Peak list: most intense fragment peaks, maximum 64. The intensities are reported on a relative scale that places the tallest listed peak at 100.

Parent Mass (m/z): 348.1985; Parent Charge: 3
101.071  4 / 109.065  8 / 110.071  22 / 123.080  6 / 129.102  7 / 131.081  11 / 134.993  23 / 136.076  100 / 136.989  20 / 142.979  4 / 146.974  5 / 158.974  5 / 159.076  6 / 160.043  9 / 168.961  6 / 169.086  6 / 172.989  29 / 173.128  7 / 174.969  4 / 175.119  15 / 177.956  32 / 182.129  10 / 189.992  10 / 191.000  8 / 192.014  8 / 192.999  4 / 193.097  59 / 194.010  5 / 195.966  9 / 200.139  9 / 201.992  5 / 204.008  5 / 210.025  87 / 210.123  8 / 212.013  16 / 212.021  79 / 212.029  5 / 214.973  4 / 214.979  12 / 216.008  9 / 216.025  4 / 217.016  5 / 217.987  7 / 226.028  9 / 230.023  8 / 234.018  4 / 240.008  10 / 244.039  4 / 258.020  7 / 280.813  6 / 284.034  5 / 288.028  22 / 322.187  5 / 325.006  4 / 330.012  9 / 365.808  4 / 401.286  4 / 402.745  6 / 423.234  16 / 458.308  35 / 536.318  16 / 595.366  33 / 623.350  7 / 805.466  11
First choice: GYQVHGIIR - probable, 95%
Modified residues: none | Molecular formula: C47H75N15O12 | Calculated mass: 1041.5720 Da | Mass error: +1.6 ppm | Share of listed intensity explained: 31% | Cleavages seen: 4 of 8 | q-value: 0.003 | Organism: Synechocystis sp. | Precursor neutral mass: 1041.574 Da
Annotation: Y immonium = 136.076, a2 = 193.097, y4 = 458.308, y5 = 595.366, H immonium = 110.071, y1 = 175.119, y7-NH3 = 805.466, y3 = 401.286, Q immonium = 101.071

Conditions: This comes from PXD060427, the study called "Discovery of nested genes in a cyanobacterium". Organism of origin: Synechocystis sp. PCC 6803. Sample conditions: strain: PCC 6803 wild type; material: cells; genotype: wild type carrying rhamnose-inducible FLAG-tagged protein plasmid; medium: CD medium, high-density cultivation; time: 24 h after rhamnose induction; extract: anti-FLAG co-immunoprecipitation eluate. The digest was prepared with trypsin. Data acquired on Q Exactive HF. The software merged each recognised isotope cluster into one peak at charge 1.